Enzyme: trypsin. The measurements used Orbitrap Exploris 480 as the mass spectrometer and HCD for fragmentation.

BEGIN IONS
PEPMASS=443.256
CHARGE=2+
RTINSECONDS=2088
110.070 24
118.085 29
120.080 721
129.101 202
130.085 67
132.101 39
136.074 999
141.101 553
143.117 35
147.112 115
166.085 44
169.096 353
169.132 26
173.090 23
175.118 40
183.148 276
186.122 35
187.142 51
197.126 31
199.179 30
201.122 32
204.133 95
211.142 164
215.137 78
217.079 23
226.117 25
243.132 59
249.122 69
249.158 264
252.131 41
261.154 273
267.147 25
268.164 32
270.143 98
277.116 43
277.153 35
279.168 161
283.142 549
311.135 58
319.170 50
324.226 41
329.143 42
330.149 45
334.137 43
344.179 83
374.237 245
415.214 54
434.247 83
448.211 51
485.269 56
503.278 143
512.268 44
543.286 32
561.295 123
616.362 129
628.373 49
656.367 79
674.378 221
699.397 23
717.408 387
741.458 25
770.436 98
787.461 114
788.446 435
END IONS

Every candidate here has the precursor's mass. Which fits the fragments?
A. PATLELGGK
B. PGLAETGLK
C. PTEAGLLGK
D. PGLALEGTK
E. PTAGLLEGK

A. Matched fragment ions of the b and y series: 11 for A, 3 for B, 3 for C, 3 for D and 5 for E.

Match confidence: almost certain
Peak labels: 129.101 -> y1-H2O+ | 130.085 -> y1-NH3+ | 141.101 -> a2+ | 147.112 -> y1+ | 169.096 -> b2+ | 186.122 -> y2-H2O+ | 204.133 -> y2+ | 252.131 -> b3-H2O+ | 261.154 -> y3+ | 270.143 -> b3+ | 344.179 -> int(TLE) | 374.237 -> y4+ | 415.214 -> int(ATLE) | 434.247 -> precursor-H2O++ | 485.269 -> y5-H2O+ | 503.278 -> y5+ | 512.268 -> b5+ | 616.362 -> y6+ | 699.397 -> y7-H2O+ | 717.408 -> y7+ | 770.436 -> y8-H2O+ | 788.446 -> y8+